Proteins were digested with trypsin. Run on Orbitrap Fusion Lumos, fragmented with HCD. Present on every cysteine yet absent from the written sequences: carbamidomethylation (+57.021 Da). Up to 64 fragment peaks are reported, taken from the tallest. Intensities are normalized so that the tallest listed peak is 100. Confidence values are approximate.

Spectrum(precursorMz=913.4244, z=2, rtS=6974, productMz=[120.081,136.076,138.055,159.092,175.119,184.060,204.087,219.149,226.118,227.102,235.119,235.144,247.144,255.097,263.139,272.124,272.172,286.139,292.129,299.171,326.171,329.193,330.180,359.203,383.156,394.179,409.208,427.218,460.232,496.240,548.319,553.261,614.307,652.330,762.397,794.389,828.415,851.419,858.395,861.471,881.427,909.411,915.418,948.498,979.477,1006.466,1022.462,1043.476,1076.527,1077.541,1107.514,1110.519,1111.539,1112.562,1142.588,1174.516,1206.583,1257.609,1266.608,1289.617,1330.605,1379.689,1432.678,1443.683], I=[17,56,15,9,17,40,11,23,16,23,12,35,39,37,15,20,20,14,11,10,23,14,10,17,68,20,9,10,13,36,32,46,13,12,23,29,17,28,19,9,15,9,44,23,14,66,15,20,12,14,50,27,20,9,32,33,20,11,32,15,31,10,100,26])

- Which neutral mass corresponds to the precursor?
  It comes to 1824.834 Da, via (m/z − 1.00728) × 2.

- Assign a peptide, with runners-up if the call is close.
  VFM(ox)PEVTPDMDYLPR (firm)

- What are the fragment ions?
  y12 = 1432.678, y8 = 1006.466, Y immonium = 136.076, y9 = 1107.514, b2 = 247.144, y4 = 548.319, y6 = 794.389, a2 = 219.149, int PEV = 326.171, b3 = 394.179, y2 = 272.172, y10 = 1206.583, F immonium = 120.081, y1 = 175.119, prec-CH4SO++ = 881.427, int PEVT = 427.218, b3-CH4SO = 330.180, y7 = 909.411